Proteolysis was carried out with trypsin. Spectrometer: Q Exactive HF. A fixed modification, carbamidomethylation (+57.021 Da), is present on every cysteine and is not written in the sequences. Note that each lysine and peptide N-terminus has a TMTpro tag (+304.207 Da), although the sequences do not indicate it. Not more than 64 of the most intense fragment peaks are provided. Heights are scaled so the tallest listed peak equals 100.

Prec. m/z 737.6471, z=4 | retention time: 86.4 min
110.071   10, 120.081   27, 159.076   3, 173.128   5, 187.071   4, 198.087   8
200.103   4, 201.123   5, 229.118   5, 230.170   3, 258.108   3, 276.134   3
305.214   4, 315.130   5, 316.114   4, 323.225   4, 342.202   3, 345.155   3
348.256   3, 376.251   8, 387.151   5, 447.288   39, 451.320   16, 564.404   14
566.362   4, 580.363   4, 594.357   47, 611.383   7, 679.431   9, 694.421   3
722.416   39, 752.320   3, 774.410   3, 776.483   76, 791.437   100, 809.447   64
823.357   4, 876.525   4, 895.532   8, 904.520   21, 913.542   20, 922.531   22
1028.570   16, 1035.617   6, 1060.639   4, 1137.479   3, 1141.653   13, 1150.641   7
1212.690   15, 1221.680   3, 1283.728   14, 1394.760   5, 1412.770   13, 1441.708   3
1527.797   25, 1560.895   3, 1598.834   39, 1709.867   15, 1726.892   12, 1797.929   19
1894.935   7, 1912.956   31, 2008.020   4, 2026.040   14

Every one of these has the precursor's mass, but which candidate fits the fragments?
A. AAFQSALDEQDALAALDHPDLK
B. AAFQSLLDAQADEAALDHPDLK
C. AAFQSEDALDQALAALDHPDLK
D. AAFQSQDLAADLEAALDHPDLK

Best fit: B
Matched b and y ions: 14 for A, 25 for B, 14 for C and 15 for D.

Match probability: 0.99
Ions assigned:
y1: 451.320
y2: 564.404
y3: 679.431
y4: 776.483
y5: 913.542
y6: 1028.570
y7: 1141.653
y8: 1212.690
y9: 1283.728
y10: 1412.770
y11: 1527.797
y12: 1598.834
y13: 1726.892
y14: 1797.929
y15: 1912.956
y16: 2026.040
b1: 376.251
b2: 447.288
b3: 594.357
b4: 722.416
b5: 809.447
b6: 922.531
b7: 1035.617
b8: 1150.641
b9: 1221.680
y5-H2O: 895.532
y10-H2O: 1394.760
y13-NH3: 1709.867
y15-H2O: 1894.935
y16-H2O: 2008.020
b5-H2O: 791.437
b6-H2O: 904.520
a1: 348.256
a3: 566.362
a4: 694.421
internal DA-CO: 159.076
internal SL-CO: 173.128
internal DA: 187.071
internal AQ: 200.103
internal SL: 201.123
internal LD: 229.118
internal FQ: 276.134
internal DAQ: 315.130
internal ADE: 316.114
internal LLD: 342.202
internal ADEA: 387.151
immonium H: 110.071
immonium F: 120.081
tag ion: 305.214